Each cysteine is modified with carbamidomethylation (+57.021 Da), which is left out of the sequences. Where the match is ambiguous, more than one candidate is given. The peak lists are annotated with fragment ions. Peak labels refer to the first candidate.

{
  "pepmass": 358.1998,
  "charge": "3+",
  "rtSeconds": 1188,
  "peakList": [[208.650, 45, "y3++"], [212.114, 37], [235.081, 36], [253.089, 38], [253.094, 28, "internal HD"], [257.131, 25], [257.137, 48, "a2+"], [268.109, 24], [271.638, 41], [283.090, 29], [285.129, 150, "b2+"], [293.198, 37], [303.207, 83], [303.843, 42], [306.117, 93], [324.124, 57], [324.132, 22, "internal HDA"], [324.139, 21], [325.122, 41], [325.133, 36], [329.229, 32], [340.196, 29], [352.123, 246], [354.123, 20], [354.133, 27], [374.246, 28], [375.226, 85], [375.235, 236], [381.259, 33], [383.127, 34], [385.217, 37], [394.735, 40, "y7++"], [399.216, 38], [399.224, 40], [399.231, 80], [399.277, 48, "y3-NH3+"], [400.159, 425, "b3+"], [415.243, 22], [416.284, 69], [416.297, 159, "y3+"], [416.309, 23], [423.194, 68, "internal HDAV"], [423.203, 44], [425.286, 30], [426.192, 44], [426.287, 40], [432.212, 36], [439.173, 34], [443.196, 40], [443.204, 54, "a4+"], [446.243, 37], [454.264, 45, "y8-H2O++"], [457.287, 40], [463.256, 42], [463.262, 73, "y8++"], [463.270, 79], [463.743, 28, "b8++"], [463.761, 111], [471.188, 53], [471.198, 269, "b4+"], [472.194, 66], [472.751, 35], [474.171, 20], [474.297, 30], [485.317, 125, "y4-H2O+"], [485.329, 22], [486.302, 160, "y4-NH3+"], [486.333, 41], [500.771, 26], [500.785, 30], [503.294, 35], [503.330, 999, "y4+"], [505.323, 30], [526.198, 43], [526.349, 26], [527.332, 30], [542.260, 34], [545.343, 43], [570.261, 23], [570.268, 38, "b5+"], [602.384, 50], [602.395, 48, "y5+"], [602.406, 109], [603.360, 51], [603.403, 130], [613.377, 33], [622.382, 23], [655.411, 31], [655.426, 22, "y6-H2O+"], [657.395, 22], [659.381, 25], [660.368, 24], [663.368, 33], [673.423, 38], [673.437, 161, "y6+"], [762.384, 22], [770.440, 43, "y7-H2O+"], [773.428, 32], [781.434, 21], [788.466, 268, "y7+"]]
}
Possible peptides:
1) FHDAVSIRK, probability 99%
Precursor error: -4.6 ppm; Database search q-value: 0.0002; Neutral mass: 1071.578 Da; Order taken from the database: I7-R8

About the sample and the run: The sample was taken from Candidatus Lokiarchaeum ossiferum. Sample conditions: material: formaldehyde-crosslinked cell lysate; treatment: IgG beads (control); extract: immunoprecipitation, on-bead digest. The proteins were cleaved with trypsin. For these measurements the instrument was timsTOF HT.